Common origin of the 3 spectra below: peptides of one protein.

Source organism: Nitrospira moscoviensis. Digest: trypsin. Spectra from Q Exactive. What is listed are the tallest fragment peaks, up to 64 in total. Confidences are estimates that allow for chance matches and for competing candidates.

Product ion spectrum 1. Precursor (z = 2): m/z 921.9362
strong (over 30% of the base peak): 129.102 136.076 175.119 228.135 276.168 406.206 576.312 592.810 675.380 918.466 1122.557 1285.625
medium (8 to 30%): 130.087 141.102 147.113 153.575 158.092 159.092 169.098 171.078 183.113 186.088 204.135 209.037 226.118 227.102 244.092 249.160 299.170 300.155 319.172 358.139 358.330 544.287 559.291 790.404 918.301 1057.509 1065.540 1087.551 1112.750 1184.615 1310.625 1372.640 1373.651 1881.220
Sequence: LNAGDSYGFGADVGLSGSR
Estimated confidence: secure
Runners-up: nothing close
Peak annotations: 136.076 (imm(Y)), 158.092 (y1-17), 175.119 (y1), 186.088 (internal NA), 228.135 (b2), 244.092 (internal AGD), 299.170 (b3), 319.172 (y3), 358.139 (internal NAGD), 406.206 (y4), 559.291 (y6-17), 576.312 (y6), 675.380 (y7), 790.404 (y8), 918.466 (y10), 1065.540 (y11), 1122.557 (y12), 1285.625 (y13), 1372.640 (y14), 1373.651 (y14+i)

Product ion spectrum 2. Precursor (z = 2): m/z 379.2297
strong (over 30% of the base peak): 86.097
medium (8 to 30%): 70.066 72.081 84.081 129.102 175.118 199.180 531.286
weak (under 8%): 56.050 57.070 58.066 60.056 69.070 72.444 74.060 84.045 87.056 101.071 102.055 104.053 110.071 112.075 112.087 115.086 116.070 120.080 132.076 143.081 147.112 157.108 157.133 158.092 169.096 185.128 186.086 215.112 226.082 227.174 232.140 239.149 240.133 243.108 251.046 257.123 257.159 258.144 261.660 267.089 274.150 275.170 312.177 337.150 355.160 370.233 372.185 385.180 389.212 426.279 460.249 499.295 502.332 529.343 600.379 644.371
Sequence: ILAANQK
Estimated confidence: secure
Runners-up: nothing close
Peak annotations: 84.045 (imm(Q-17)), 84.081 (imm(K-17)), 86.097 (imm(L/I)), 87.056 (imm(N)), 101.071 (imm(Q)), 115.086 (internal AA-28), 129.102 (y1-18), 143.081 (internal AA), 147.112 (y1), 157.133 (internal LA-28), 158.092 (internal AN-28), 185.128 (internal LA), 186.086 (internal AN), 199.180 (a2), 215.112 (internal NQ-28), 227.174 (b2), 243.108 (internal NQ), 257.123 (internal AAN), 257.159 (y2-18), 258.144 (y2-17), 275.170 (y2), 372.185 (y3-17), 385.180 (internal AANQ), 389.212 (y3), 460.249 (y4), 531.286 (y5), 644.371 (y6)

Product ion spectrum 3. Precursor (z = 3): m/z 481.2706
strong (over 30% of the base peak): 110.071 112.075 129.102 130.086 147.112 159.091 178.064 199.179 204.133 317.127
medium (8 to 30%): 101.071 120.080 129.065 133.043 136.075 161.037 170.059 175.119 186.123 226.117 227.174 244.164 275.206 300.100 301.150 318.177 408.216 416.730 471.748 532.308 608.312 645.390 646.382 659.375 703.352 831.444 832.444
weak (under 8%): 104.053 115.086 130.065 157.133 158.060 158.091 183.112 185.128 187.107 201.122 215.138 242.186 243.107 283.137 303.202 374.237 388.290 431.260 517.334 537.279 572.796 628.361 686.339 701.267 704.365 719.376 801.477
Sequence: ILAANQKDVDAVGK
Estimated confidence: secure
Runners-up: nothing close
Peak annotations: 101.071 (imm(Q)), 129.102 (y1-18), 130.086 (y1-17), 147.112 (y1), 186.123 (y2-18), 187.107 (y2-17), 199.179 (a2), 204.133 (y2), 227.174 (b2), 303.202 (y3), 374.237 (y4), 471.748 (y9-17^2), 537.279 (y10^2), 572.796 (y11^2), 608.312 (y12^2), 686.339 (y7-17), 703.352 (y7), 831.444 (y8)

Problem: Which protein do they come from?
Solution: Gamma-glutamyl phosphate reductase (proA, A0A0K2GAX5).

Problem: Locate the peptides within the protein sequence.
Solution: ILAANQK (50-56), ILAANQKDVDAVGK (50-63), LNAGDSYGFGADVGLSGSR (392-410).

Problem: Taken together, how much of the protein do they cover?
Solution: They account for 33 of the protein's 454 residues (7%).